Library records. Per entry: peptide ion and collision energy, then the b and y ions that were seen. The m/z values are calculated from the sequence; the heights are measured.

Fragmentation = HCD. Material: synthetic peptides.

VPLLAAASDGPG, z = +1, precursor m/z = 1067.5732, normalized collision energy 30
[173.092] 39 y2,
[197.128] 27 b2,
[230.114] 20 y3,
[310.213] 59 b3,
[345.140] 16 y4,
[423.297] 64 b4,
[432.173] 14 y5,
[494.334] 94 b5,
[503.210] 10 y6,
[565.371] 100 b6,
[574.247] 15 y7,
[636.408] 65 b7,
[645.284] 14 y8,
[723.440] 13 b8,
[838.467] 42 b9,
[895.488] 22 b10,
[968.505] 10 y11

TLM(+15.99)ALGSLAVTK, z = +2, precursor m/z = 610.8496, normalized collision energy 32
[147.113] 8 y1,
[215.139] 24 b2,
[248.160] 29 y2,
[347.229] 15 y3,
[362.174] 24 b3,
[418.266] 17 y4,
[433.212] 20 b4,
[503.784] 11 y10++,
[531.350] 8 y5,
[546.296] 2 b5,
[560.326] 1 y11++,
[618.382] 12 y6,
[675.404] 100 y7,
[690.349] 1 b7,
[788.488] 50 y8,
[859.525] 65 y9,
[1006.560] 35 y10

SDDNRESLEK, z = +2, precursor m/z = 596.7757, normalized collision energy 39
[147.113] 100 y1,
[203.066] 26 b2,
[276.155] 25 y2,
[318.093] 4 b3,
[389.239] 5 y3,
[432.136] 3 b4,
[438.233] 14 y7++,
[476.271] 5 y4,
[495.746] 10 y8++,
[588.237] 24 b5,
[717.280] 31 b6,
[804.312] 80 b7,
[875.458] 11 y7,
[917.396] 32 b8,
[990.485] 6 y8,
[1046.438] 25 b9

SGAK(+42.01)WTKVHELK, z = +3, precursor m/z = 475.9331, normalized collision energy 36
[145.061] 100 b2,
[147.113] 70 y1,
[216.098] 16 b3,
[260.197] 71 y2,
[263.653] 13 y4++,
[313.187] 6 y5++,
[377.235] 6 y6++,
[386.203] 18 b4,
[389.239] 25 y3,
[427.758] 14 y7++,
[519.280] 5 b9++,
[520.798] 29 y8++,
[526.298] 79 y4,
[572.283] 6 b5,
[605.851] 42 y9++,
[625.367] 51 y5,
[641.369] 17 y10++,
[669.880] 21 y11++,
[673.330] 6 b6,
[753.462] 33 y6,
[854.509] 61 y7,
[900.494] 5 b8,
[1040.589] 41 y8,
[1210.694] 3 y9

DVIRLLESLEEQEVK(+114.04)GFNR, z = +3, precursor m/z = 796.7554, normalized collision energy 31
[175.119] 21 y1,
[289.162] 21 y2,
[368.198] 15 y5++,
[417.733] 20 y6++,
[493.252] 100 y4,
[546.283] 15 y8++,
[584.832] 23 b10++,
[675.326] 15 y10++,
[710.456] 35 b6,
[735.390] 85 y5,
[777.904] 29 b13++,
[834.458] 64 y6,
[839.499] 57 b7,
[926.531] 49 b8,
[948.507] 20 b15++,
[963.501] 56 y7,
[1039.615] 73 b9,
[1091.559] 27 y8,
[1168.657] 68 b10,
[1220.602] 33 y9,
[1297.700] 40 b11

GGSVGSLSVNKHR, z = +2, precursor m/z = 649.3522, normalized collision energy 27
[175.119] 40 y1,
[312.178] 40 y2,
[499.281] 60 y9++,
[548.815] 40 y10++,
[554.316] 20 y4,
[592.331] 40 y11++,
[653.384] 20 y5,
[740.416] 80 y6,
[853.500] 40 y7,
[940.532] 40 y8,
[997.554] 100 y9

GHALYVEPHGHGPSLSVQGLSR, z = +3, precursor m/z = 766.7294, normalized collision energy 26
[175.119] 5 y1,
[195.088] 74 b2,
[266.125] 58 b3,
[379.209] 26 b4,
[542.272] 20 b5,
[599.791] 6 b11++,
[619.336] 8 y12++,
[628.302] 11 b12++,
[641.341] 12 b6,
[647.847] 5 y13++,
[716.376] 6 y14++,
[746.416] 5 y7,
[764.903] 79 y15++,
[770.383] 15 b7,
[820.402] 11 b16++,
[829.424] 23 y16++,
[878.958] 35 y17++,
[960.490] 72 y18++,
[1004.495] 5 b9,
[1017.032] 69 y19++,
[1043.584] 10 y10,
[1052.550] 100 y20++,
[1100.606] 22 y11,
[1294.686] 6 y13

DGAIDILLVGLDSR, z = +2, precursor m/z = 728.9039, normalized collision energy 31
[173.056] 25 b2,
[175.119] 9 y1,
[244.093] 93 b3,
[262.151] 45 y2,
[357.177] 26 b4,
[377.178] 13 y3,
[472.204] 49 b5,
[490.262] 9 y4,
[547.283] 100 y5,
[585.288] 37 b6,
[646.352] 70 y6,
[698.372] 27 b7,
[759.436] 78 y7,
[811.456] 9 b8,
[872.520] 91 y8,
[967.546] 2 b10,
[985.604] 32 y9,
[1100.631] 79 y10,
[1213.715] 12 y11

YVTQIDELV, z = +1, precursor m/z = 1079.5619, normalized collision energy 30
[263.139] 100 b2,
[364.187] 35 b3,
[492.245] 59 b4,
[605.329] 33 b5,
[720.356] 25 b6,
[849.399] 15 b7

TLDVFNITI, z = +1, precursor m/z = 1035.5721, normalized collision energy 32
[215.139] 32 b2,
[233.150] 8 y2,
[330.166] 100 b3,
[346.234] 1 y3,
[429.234] 27 b4,
[576.303] 12 b5,
[690.346] 11 b6,
[803.430] 10 b7

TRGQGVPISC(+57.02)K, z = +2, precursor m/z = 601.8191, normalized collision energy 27
[147.113] 14 y1,
[258.156] 5 b2,
[307.143] 29 y2,
[348.693] 11 b7++,
[394.175] 44 y3,
[405.235] 2 b8++,
[443.236] 2 b4,
[448.751] 3 b9++,
[500.258] 3 b5,
[507.260] 3 y4,
[528.766] 1 b10++,
[599.326] 100 b6,
[604.312] 83 y5,
[696.379] 2 b7,
[760.402] 4 y7,
[809.463] 40 b8,
[896.495] 23 b9,
[945.482] 8 y9,
[1056.526] 15 b10

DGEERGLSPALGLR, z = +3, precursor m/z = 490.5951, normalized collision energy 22
[173.056] 3 b2,
[229.658] 2 y4++,
[288.203] 2 y2,
[302.098] 3 b3,
[313.703] 100 y6++,
[345.224] 28 y3,
[357.219] 21 y7++,
[379.177] 5 b7++,
[422.693] 19 b8++,
[458.309] 29 y4,
[471.220] 9 b9++,
[506.738] 10 b10++,
[520.322] 2 y10++,
[529.346] 18 y5,
[563.280] 5 b11++,
[584.844] 14 y11++,
[626.398] 54 y6,
[644.263] 2 b6,
[649.365] 9 y12++,
[677.875] 2 y13++,
[713.430] 11 y7,
[757.348] 19 b7,
[844.380] 44 b8,
[1012.469] 8 b10